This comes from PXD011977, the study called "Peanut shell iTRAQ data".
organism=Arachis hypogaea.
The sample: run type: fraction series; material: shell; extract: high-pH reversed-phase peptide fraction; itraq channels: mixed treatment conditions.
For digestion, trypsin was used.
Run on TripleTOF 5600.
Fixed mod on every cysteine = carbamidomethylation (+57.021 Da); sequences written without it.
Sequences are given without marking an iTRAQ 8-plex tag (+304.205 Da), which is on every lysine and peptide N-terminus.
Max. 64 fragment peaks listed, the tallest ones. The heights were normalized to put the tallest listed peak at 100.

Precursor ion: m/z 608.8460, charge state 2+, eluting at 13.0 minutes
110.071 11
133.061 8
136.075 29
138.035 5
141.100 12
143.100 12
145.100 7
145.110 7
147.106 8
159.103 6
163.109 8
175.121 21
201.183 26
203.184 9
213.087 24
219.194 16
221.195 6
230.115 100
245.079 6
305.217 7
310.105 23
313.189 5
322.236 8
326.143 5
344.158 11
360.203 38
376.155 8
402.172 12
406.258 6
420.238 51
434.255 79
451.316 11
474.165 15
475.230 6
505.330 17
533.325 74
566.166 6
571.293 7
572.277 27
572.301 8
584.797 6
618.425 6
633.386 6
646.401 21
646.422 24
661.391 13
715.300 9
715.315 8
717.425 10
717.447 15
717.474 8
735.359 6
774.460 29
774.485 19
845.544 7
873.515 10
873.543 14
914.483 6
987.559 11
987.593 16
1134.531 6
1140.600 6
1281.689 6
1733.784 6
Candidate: EVIAGVNPN
Confidence: 99%
Mods: only the fixed ones; Error: +0.7 ppm; Matched intensity: 43%; Precursor neutral mass: 1215.677 Da; Termini: one end was not made by the enzyme
Assigned peaks: 133.061: y1, 230.115: y2, 344.158: y3, 571.293: y6, 434.255: b1, 533.325: b2, 646.401: b3, 717.447: b4, 774.460: b5, 873.543: b6, 987.593: b7, 213.087: y2-NH3, 406.258: a1, 505.330: a2, 618.425: a3, 845.544: a6